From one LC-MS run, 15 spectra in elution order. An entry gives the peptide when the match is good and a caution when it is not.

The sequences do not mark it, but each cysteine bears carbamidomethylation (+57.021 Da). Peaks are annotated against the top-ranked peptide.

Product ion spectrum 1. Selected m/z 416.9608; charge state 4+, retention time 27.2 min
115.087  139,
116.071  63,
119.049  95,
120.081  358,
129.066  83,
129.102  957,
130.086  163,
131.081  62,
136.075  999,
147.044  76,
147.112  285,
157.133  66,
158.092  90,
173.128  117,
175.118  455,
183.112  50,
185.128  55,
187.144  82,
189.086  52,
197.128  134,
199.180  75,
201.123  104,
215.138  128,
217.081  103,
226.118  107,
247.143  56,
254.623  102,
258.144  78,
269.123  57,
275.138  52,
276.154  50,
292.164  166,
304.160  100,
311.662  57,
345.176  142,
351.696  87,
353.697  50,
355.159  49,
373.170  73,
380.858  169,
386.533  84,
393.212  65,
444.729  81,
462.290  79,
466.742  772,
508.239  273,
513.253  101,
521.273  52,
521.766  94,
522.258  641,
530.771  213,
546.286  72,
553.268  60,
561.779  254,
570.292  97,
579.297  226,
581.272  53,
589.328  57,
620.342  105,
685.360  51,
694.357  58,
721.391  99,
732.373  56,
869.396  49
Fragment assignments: 175.118 [y1 +R], 304.160 [y2 +E], 546.286 [y4 +EL], 351.696 [y5^2 +R], 466.742 [y7^2 +TE], 530.771 [y8^2 +Q], 579.297 [y9^2 +P], 386.533 [y9^3], 292.164 [b2 +YK], 393.212 [b3 +T], 508.239 [b4 +D], 254.623 [b4^2], 158.092 [y1-17], 685.360 [y5-17], 521.766 [y8-18^2], 522.258 [y8-17^2], 570.292 [y9-18^2], 275.138 [b2-17], 189.086 [int(TD-28)], 217.081 [int(TD)], 226.118 [int(PQ)], 345.176 [int(KTD)], 136.075 [immonium Y]
Leading candidate: YKTDPQTERELER (0.99)
Molecular formula: C70H113N21O26
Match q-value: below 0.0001

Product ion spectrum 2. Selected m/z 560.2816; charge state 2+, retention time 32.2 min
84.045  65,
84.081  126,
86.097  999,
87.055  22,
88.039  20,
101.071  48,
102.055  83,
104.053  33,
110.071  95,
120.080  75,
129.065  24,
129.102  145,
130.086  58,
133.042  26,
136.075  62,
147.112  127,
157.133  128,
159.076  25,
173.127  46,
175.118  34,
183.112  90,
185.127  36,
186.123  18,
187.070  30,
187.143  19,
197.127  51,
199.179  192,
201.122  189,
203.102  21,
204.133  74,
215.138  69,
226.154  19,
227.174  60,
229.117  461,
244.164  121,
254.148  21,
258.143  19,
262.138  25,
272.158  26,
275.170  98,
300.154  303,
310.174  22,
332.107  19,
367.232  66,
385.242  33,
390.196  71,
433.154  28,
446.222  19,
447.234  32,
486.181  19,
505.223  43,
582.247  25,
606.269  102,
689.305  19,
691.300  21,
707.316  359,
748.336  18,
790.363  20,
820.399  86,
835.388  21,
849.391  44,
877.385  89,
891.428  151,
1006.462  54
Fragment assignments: 147.112 [y1 +K], 204.133 [y2 +G], 275.170 [y3 +A], 390.196 [y4 +D], 505.223 [y5 +D], 606.269 [y6 +T], 707.316 [y7 +T], 820.399 [y8 +I], 891.428 [y9 +A], 446.222 [y9^2], 1006.462 [y10 +D], 229.117 [b2 +LD], 300.154 [b3 +A], 129.102 [y1-18], 130.086 [y1-17], 186.123 [y2-18], 258.143 [y3-17], 689.305 [y7-18], 201.122 [a2], 272.158 [a3], 101.071 [int(AG-28)], 129.065 [int(AG)], 157.133 [int(AI-28)], 159.076 [int(DA-28)], 185.127 [int(AI)], 187.070 [int(DA)], 187.143 [int(IT-28)], 197.127 [int(IT-18)], 203.102 [int(TT)], 215.138 [int(IT)], 332.107 [int(TDD)], 433.154 [int(TTDD)], 84.081 [immonium K-17], 86.097 [immonium L/I], 88.039 [immonium D]
Leading candidate: LDAITTDDAGK (0.99)
Molecular formula: C46H78N12O20
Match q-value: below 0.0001

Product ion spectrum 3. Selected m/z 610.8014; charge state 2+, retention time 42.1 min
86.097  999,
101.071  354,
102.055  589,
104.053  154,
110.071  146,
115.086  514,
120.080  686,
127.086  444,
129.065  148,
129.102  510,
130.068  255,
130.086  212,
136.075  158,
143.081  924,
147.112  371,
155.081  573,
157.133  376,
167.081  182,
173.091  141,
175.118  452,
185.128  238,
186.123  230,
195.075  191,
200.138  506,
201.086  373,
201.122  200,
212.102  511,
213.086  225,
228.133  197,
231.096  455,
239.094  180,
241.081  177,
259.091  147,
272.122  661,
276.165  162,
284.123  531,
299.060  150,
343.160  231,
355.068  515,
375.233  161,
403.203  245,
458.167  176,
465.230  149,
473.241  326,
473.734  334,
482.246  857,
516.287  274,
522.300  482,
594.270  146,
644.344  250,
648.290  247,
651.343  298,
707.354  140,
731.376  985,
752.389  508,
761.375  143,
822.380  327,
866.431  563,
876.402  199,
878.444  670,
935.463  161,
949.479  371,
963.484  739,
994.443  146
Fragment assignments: 175.118 [y1 +R], 403.203 [y3 +NN], 516.287 [y4 +L], 644.344 [y5 +Q], 731.376 [y6 +S], 878.444 [y7 +F], 949.479 [y8 +A], 143.081 [b2 +AA], 272.122 [b3 +E], 343.160 [b4 +A], 115.086 [a2], 86.097 [immonium L/I], 101.071 [immonium Q], 102.055 [immonium E], 120.080 [immonium F]
Leading candidate: AAEAFSQLNNR (0.90)
Molecular formula: C51H81N17O18
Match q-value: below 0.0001

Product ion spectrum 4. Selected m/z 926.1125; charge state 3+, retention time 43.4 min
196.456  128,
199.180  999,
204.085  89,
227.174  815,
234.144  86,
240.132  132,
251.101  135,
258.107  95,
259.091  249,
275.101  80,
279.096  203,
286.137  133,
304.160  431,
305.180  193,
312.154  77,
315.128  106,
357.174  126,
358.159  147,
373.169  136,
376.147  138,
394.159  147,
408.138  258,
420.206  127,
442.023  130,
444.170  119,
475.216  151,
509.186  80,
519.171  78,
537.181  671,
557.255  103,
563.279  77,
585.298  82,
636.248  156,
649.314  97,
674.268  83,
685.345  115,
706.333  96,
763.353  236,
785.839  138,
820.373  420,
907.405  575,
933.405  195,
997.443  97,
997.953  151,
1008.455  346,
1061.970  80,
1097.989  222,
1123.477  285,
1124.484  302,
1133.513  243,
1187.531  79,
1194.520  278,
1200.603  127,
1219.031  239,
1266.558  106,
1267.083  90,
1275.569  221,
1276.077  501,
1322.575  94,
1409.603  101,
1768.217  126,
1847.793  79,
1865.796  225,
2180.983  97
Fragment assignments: 234.144 [y2 +SK], 305.180 [y3 +A], 420.206 [y4 +D], 649.314 [y7 +SAA], 706.333 [y8 +G], 763.353 [y9 +G], 820.373 [y10 +G], 907.405 [y11 +S], 1008.455 [y12 +T], 1123.477 [y13 +D], 1194.520 [y14 +A], 1322.575 [y16 +GA], 1409.603 [y17 +S], 1865.796 [y22], 933.405 [y22^2], 997.443 [y23^2 +K], 1061.970 [y24^2 +E], 1219.031 [y28^2], 1275.569 [y29^2 +I], 227.174 [b2 +II], 1847.793 [y22-18], 1124.484 [y26-17^2], 1266.558 [y29-18^2], 199.180 [a2], 258.107 [int(DAA)], 286.137 [int(IGD)], 315.128 [int(GDAA)], 357.174 [int(IGDA)], 997.953 [y23^2 13C], 1276.077 [y29^2 13C]
Leading candidate: IIIGDAAEKPGSSQSGAADTSGGGSAADASK (0.99)
Molecular formula: C112H186N34O48
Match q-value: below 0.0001

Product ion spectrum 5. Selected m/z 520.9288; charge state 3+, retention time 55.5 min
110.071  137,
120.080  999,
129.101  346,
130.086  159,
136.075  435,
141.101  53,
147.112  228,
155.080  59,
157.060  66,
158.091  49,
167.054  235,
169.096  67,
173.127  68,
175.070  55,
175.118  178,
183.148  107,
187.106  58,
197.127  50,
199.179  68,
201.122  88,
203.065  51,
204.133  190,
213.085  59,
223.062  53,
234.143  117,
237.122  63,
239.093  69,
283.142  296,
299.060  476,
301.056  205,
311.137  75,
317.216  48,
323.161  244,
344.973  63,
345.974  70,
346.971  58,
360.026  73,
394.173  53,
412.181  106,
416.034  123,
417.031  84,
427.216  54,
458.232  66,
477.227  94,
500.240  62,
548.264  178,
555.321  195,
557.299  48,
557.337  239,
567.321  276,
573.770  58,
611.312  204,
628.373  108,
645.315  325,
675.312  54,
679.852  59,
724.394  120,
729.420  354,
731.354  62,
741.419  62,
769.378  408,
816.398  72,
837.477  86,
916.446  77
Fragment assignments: 147.112 [y1 +K], 234.143 [y2 +S], 477.227 [y4 +NE], 548.264 [y5 +A], 645.315 [y6 +P], 323.161 [y6^2], 679.852 [y12^2], 203.065 [b2 +SD], 458.232 [b4 +VR], 557.299 [b5 +V], 769.378 [b7 +PD], 916.446 [b8 +F], 129.101 [y1-18], 130.086 [y1-17], 175.070 [a2], 120.080 [immonium F]
Leading candidate: SDVRVPDFPANESK (0.99)
Molecular formula: C67H105N19O24
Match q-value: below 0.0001
Another precursor seems to contribute: FYTAPTAIR [z=2] - 175.118 [y1], 311.137 [b2], 412.181 [b3], 557.337 [y5], 628.373 [y6], 729.420 [y7]

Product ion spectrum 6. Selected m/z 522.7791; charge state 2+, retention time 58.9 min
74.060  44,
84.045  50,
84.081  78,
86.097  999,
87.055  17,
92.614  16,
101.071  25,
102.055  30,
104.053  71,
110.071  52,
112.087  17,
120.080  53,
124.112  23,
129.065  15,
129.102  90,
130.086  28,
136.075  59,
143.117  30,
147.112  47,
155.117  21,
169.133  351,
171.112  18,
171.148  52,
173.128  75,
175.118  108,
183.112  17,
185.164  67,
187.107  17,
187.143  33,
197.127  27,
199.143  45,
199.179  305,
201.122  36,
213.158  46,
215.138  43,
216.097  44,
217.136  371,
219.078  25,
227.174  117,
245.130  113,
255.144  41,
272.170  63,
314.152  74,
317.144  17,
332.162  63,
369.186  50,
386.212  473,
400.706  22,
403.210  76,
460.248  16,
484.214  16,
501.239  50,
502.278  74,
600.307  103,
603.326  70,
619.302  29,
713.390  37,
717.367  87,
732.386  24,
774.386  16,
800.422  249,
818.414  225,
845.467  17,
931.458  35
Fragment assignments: 175.118 [y1 +R], 386.212 [y3 +PN], 501.239 [y4 +D], 600.307 [y5 +V], 713.390 [y6 +I], 800.422 [y7 +S], 931.458 [y8 +M], 245.130 [b2 +IM], 332.162 [b3 +S], 369.186 [y3-17], 484.214 [y4-17], 314.152 [b3-18], 217.136 [a2], 173.128 [int(SI-28)], 183.112 [int(SI-18)], 185.164 [int(IV-28)], 201.122 [int(SI)], 213.158 [int(IV)], 219.078 [int(MS)], 86.097 [immonium L/I], 87.055 [immonium N], 104.053 [immonium M], 112.087 [immonium R-17]
Leading candidate: IMSIVDPNR (0.98)
Molecular formula: C44H77N13O14S
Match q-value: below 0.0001
Another precursor seems to contribute: LLTNTVMPR [z=2] - 227.174 [b2], 272.170 [y2], 403.210 [y3], 502.278 [y4], 603.326 [y5], 717.367 [y6], 818.414 [y7]

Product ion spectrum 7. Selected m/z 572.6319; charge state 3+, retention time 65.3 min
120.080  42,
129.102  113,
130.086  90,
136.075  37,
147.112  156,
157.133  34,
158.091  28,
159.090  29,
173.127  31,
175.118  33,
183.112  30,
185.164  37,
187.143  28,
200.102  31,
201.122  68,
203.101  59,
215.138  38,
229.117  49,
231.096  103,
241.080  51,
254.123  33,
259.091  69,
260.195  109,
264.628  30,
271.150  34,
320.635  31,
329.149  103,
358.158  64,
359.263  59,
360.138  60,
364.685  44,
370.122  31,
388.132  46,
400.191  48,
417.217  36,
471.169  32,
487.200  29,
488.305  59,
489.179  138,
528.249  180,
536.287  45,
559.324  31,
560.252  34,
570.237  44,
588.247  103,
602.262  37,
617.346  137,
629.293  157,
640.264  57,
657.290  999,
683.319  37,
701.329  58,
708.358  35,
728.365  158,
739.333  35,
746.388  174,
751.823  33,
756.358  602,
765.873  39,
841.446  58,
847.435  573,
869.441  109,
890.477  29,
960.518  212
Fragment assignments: 147.112 [y1 +K], 260.195 [y2 +I], 359.263 [y3 +V], 488.305 [y4 +E], 617.346 [y5 +E], 746.388 [y6 +E], 847.435 [y7 +T], 960.518 [y8 +I], 271.150 [b2 +NR], 400.191 [b3 +E], 528.249 [b4 +Q], 264.628 [b4^2], 657.290 [b5 +E], 329.149 [b5^2], 756.358 [b6 +V], 869.441 [b7 +I], 129.102 [y1-18], 130.086 [y1-17], 254.123 [b2-17], 640.264 [b5-17], 320.635 [b5-17^2], 739.333 [b6-17], 629.293 [a5], 728.365 [a6], 841.446 [a7], 187.143 [int(IT-28)], 201.122 [int(EV-28)], 203.101 [int(TE-28)], 215.138 [int(IT)], 229.117 [int(EV)], 231.096 [int(TE)], 241.080 [int(EE-18)], 259.091 [int(EE)], 358.158 [int(EEV)], 360.138 [int(TEE)], 370.122 [int(EEE-18)], 388.132 [int(EEE)], 487.200 [int(EEEV)], 489.179 [int(TEEE)]
Leading candidate: NREQEVITEEEVIK (0.99)
Molecular formula: C72H122N20O28
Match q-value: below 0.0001

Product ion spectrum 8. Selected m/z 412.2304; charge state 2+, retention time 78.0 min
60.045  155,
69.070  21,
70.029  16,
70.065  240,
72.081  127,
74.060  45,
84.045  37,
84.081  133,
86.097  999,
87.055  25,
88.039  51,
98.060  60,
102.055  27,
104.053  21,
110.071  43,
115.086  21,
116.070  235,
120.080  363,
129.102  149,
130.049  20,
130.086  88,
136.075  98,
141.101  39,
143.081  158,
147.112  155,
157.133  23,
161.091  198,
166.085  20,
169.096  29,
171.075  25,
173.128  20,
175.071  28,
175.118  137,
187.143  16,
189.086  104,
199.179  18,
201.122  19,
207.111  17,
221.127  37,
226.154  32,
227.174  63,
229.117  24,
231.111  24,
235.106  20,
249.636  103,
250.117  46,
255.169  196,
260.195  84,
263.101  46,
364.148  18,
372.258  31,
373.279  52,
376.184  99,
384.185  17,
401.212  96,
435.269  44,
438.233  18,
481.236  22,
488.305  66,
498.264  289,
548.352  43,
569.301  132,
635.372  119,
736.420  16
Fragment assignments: 147.112 [y1 +K], 260.195 [y2 +L], 373.279 [y3 +L], 488.305 [y4 +D], 635.372 [y5 +F], 736.420 [y6 +T], 189.086 [b2 +ST], 129.102 [y1-18], 130.086 [y1-17], 171.075 [b2-18], 60.045 [a1], 161.091 [a2], 199.179 [int(LL-28)], 201.122 [int(DL-28)], 227.174 [int(LL)], 229.117 [int(DL)], 235.106 [int(FD-28)], 263.101 [int(FD)], 364.148 [int(TFD)], 376.184 [int(FDL)], 74.060 [immonium T], 84.081 [immonium K-17], 86.097 [immonium L/I], 88.039 [immonium D], 120.080 [immonium F]
Leading candidate: STFDLLK (0.99)
Molecular formula: C38H62N8O12
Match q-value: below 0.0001

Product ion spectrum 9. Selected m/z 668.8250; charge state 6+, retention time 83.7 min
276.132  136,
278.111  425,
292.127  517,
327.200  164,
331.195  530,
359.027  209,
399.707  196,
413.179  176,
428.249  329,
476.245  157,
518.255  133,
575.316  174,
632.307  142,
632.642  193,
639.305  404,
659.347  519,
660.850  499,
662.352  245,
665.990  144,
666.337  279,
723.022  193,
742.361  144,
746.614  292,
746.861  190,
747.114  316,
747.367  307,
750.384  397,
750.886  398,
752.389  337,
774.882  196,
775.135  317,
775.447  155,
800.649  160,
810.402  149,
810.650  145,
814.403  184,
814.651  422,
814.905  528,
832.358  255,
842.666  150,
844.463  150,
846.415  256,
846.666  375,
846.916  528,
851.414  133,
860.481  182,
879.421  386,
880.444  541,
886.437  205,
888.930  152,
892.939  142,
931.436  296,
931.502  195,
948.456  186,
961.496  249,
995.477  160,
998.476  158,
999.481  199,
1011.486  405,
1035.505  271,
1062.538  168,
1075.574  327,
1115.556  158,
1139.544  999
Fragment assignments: 331.195 [y3 +PSK], 666.337 [y12^2], 750.384 [y14^2 +PA], 814.905 [y15^2 +E], 879.421 [y16^2 +E], 632.307 [y17^3 +H], 998.476 [y18^2 +T], 665.990 [y18^3], 851.414 [y24^3], 278.111 [b3 +GYG], 639.305 [y6-17], 632.642 [y17^3 13C], 750.886 [y14^2 13C]
Leading candidate: GYGYGQGAGTLSTDKGESLGITHEEPAPHRPTSNPNPSK (0.60)
Another precursor seems to contribute: VVGAMQLYSVDR [z=2] - 327.200 [b4], 476.245 [y4], 752.389 [y6], 880.444 [y7], 1011.486 [y8], 1139.544 [y10]

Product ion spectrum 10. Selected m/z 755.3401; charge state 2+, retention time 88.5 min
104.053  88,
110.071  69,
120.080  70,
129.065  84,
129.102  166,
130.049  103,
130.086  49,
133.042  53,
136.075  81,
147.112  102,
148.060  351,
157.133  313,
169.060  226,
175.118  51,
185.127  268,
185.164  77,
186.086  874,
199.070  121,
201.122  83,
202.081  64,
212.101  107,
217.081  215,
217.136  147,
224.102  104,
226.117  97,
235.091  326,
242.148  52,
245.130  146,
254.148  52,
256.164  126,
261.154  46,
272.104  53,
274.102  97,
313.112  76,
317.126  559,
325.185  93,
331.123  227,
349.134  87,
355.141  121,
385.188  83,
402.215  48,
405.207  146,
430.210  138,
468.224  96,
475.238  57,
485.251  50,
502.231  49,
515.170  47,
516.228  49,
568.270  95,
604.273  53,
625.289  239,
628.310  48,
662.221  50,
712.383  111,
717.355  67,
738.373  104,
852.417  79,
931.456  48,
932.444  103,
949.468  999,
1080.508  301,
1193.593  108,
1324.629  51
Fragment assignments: 148.060 [y1 +E], 235.091 [y2 +S], 349.134 [y4 +GG], 185.127 [b2 +AI], 256.164 [b3 +A], 604.273 [b6 +STC], 717.355 [b7 +L], 130.049 [y1-18], 217.081 [y2-18], 274.102 [y3-18], 331.123 [y4-18], 662.221 [y7-18], 325.185 [b4-18], 157.133 [a2], 202.081 [int(GGS)], 502.231 [int(CLLD)], 133.042 [immonium C(cam)]
Leading candidate: AIASTCLLDSEGGSE (0.99)
Molecular formula: C60H100N16O27S
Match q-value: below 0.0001
Another precursor seems to contribute: GQMLMPNIGYGSNK [z=2] - 147.112 [y1], 186.086 [b2], 261.154 [y2], 317.126 [b3], 405.207 [y4], 430.210 [b4], 568.270 [y5], 625.289 [y6], 738.373 [y7], 852.417 [y8], 949.468 [y9], 1080.508 [y10], 1193.593 [y11], 1324.629 [y12]

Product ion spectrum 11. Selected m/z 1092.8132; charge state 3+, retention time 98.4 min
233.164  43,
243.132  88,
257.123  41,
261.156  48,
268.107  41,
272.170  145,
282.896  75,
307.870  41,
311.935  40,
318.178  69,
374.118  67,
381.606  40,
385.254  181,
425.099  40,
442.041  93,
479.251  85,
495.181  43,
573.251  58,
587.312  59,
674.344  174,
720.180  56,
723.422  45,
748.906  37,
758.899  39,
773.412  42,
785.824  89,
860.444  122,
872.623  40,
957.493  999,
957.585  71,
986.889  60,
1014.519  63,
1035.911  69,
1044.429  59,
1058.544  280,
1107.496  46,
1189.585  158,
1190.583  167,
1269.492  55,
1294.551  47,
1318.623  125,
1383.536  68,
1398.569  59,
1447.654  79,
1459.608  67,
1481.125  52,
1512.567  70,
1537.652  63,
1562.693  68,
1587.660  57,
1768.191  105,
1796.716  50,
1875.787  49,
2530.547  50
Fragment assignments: 272.170 [y2 +PR], 385.254 [y3 +I], 587.312 [y5 +SD], 674.344 [y6 +S], 773.412 [y7 +V], 860.444 [y8 +S], 957.493 [y9 +P], 479.251 [y9^2], 1058.544 [y10 +T], 1189.585 [y11 +M], 1318.623 [y12 +E], 1447.654 [y13 +E], 1562.693 [y14 +D], 318.178 [b3 +GFL], 1044.429 [b18^2], 1035.911 [b18-17^2], 243.132 [int(LE)], 257.123 [int(QQ)], 374.118 [int(DEE)], 573.251 [int(PSVSSD)], 1190.583 [y11 13C]
Leading candidate: GFLEDQDATDHTQQQDEEMTPSVSSDIPR (0.90)
Molecular formula: C134H206N38O56S
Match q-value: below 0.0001

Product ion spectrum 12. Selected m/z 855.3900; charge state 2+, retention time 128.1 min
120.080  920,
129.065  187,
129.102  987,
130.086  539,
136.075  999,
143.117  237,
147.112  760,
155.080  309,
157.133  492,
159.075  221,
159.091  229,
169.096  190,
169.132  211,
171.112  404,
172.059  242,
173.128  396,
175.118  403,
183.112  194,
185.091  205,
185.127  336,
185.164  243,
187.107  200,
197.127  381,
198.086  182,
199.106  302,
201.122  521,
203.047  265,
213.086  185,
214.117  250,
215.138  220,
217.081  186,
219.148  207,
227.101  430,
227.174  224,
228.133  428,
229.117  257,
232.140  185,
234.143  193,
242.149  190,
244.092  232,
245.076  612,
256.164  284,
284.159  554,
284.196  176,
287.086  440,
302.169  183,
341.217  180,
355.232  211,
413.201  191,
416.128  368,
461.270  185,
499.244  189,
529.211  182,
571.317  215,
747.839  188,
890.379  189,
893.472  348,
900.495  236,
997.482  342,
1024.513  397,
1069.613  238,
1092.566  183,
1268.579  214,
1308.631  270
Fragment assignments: 147.112 [y1 +K], 461.270 [y4 +NSI], 893.472 [y8], 1024.513 [y9 +M], 1268.579 [y11 +DE], 747.839 [y13^2 +PE], 159.075 [b2 +GT], 129.102 [y1-18], 130.086 [y1-17], 198.086 [b3-18]
Leading candidate: GTGPEDEMSTMLNSIK (0.90)
Molecular formula: C69H116N18O28S2
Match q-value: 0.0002

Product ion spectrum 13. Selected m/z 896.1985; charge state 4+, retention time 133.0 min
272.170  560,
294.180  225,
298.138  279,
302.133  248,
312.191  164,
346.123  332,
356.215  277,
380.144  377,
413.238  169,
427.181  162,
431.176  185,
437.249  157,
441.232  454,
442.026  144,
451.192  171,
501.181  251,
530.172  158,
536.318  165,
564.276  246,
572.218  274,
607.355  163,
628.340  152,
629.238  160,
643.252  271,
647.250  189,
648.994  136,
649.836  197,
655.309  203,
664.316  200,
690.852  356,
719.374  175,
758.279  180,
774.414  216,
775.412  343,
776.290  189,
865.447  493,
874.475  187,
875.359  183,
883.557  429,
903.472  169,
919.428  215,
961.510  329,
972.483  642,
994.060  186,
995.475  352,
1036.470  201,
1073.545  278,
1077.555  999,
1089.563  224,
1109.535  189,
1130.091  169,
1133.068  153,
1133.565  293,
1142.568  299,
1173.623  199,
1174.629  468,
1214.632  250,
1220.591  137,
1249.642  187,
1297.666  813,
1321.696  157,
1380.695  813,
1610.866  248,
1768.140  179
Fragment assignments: 272.170 [y2 +PR], 628.340 [y5 +INE], 775.412 [y6 +F], 874.475 [y7 +V], 961.510 [y8 +S], 1089.563 [y9 +Q], 1380.695 [y12 +PGH], 690.852 [y12^2], 972.483 [y17^2], 1077.555 [y19^2 +PL], 1297.666 [y23^2], 865.447 [y23^3], 776.290 [b7], 875.359 [b8 +V], 1133.068 [y20-18^2], 1133.565 [y20-17^2], 298.138 [b3-18], 427.181 [b4-18], 643.252 [b6-18], 758.279 [b7-18], 294.180 [int(IPT-18)], 302.133 [int(SDV)], 312.191 [int(IPT)], 346.123 [int(SEE)], 431.176 [int(ESDV)], 441.232 [int(PTLE)], 451.192 [int(PSHE)], 564.276 [int(PSHEI)]
Leading candidate: EVSEESDVIPTLEPLPSHEIPGHQSVFINEPR (0.90)
Molecular formula: C158H245N41O54
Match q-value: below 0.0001

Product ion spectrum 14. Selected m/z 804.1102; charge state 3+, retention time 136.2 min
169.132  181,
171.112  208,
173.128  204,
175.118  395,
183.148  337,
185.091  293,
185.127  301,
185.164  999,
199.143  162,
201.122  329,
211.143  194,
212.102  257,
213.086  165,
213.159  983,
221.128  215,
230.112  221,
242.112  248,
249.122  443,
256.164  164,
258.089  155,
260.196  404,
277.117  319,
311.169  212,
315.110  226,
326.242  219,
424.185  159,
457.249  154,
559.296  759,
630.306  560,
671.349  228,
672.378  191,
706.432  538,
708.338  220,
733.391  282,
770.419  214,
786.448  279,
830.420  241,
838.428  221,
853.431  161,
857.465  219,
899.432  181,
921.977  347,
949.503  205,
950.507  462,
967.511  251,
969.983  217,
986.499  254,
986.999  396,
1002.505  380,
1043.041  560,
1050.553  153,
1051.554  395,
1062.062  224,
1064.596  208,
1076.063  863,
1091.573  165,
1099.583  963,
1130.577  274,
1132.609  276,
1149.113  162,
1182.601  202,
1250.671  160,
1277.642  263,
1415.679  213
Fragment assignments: 260.196 [y2 +LK], 921.977 [y16^2], 986.499 [y17^2 +E], 1043.041 [y18^2 +L], 1099.583 [y19^2 +I], 733.391 [y19^3], 1149.113 [y20^2 +V], 213.159 [b2 +LV], 326.242 [b3 +I], 1076.063 [b19^2], 1132.609 [b20^2 +L], 967.511 [b17-17^2], 185.164 [a2], 986.999 [y17^2 13C]
Leading candidate: LVILEGELERAEERAEIAELK (0.90)
Molecular formula: C105H180N28O36
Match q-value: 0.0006

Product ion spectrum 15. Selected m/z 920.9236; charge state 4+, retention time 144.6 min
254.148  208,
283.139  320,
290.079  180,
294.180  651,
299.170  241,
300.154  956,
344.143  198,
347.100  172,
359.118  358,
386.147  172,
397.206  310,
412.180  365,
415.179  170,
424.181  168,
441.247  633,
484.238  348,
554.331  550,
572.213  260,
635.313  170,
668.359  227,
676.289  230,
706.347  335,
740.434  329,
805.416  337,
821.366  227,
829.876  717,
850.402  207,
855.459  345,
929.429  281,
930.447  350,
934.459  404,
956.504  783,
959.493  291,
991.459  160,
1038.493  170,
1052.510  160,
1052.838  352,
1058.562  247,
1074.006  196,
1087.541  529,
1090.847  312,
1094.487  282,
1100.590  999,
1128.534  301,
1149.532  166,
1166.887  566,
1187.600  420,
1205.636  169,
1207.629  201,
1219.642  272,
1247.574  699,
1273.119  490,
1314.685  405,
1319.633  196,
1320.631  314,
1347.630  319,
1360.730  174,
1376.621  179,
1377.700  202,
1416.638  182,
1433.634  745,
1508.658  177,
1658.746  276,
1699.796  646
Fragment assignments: 294.180 [y2 +FK], 441.247 [y3 +F], 554.331 [y4 +L], 740.434 [y6 +SV], 855.459 [y7 +D], 956.504 [y8 +T], 1087.541 [y9 +M], 1247.574 [y10 +C], 1376.621 [y11 +E], 1433.634 [y12 +G], 1658.746 [y14 +PQ], 829.876 [y14^2], 299.170 [b3 +GIQ], 676.289 [b6 +DDF], 929.429 [b9 +PGV], 821.366 [y14-17^2], 254.148 [int(PGV)], 283.139 [int(PQG)], 300.154 [int(LDA)], 347.100 [int(GEC)], 359.118 [int(QDD)], 386.147 [int(CPQ)], 412.180 [int(PQGE)], 572.213 [int(PQGEC)], 635.313 [int(PTHLDA)]
Leading candidate: GIQDDFPGVPTHLDAAVECPQGECMTDSVLFFK (0.90)
Molecular formula: C161H242N40O53S3
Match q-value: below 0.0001

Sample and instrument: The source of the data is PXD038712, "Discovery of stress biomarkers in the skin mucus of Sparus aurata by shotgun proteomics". Species of origin: Sparus aurata. Sample details: material: skin mucus; treatment: hypoxia. The peptides come from proteins digested with trypsin. The mass spectrometer was Q Exactive.